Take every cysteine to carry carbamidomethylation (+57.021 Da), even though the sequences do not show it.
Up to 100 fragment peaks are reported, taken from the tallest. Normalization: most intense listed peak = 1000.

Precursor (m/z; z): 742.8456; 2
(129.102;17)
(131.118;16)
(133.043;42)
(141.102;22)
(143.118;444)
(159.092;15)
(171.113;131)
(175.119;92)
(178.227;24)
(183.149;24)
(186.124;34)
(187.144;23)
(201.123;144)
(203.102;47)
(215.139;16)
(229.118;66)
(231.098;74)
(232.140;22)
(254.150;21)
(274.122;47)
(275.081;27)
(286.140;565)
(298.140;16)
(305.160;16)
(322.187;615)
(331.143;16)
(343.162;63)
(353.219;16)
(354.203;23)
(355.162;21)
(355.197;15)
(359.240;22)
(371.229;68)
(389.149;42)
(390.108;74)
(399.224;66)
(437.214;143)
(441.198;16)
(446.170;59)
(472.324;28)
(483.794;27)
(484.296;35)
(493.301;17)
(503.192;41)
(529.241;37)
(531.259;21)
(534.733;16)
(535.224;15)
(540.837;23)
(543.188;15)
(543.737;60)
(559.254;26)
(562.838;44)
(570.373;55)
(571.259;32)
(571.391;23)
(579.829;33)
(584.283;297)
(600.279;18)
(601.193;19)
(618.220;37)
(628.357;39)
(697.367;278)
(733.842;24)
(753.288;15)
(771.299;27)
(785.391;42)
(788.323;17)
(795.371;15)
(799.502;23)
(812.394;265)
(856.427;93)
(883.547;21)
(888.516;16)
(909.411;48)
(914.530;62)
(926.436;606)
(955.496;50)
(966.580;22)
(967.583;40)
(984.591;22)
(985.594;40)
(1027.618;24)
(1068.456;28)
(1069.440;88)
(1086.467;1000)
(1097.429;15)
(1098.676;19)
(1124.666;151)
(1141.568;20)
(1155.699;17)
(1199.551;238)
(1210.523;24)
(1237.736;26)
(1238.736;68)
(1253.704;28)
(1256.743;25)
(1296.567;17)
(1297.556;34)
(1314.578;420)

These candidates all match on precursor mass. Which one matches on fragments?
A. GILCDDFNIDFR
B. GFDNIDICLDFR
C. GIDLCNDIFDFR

Candidate C: GIDLCNDIFDFR.

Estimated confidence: 99%
What each peak is: [(133.043, "imm C(cam)"), (143.118, "a2"), (171.113, "b2"), (175.119, "y1"), (201.123, "int ID-CO"), (229.118, "int ID"), (274.122, "int LC"), (275.081, "int CN"), (286.140, "b3"), (305.160, "y2-NH3"), (322.187, "y2"), (343.162, "int NDI"), (371.229, "a4"), (389.149, "int DLC"), (390.108, "int CND"), (399.224, "b4"), (437.214, "y3"), (503.192, "int DLCN"), (531.259, "a5"), (534.733, "y8-H2O^2"), (535.224, "y8-NH3^2"), (543.737, "y8^2"), (559.254, "b5"), (584.283, "y4"), (600.279, "y9^2"), (697.367, "y5"), (733.842, "parent-H2O^2"), (771.299, "b7-NH3"), (788.323, "b7"), (795.371, "y6-NH3"), (812.394, "y6"), (909.411, "y7-NH3"), (926.436, "y7"), (1068.456, "y8-H2O"), (1069.440, "y8-NH3"), (1086.467, "y8"), (1199.551, "y9"), (1296.567, "y10-H2O"), (1297.556, "y10-NH3"), (1314.578, "y10")]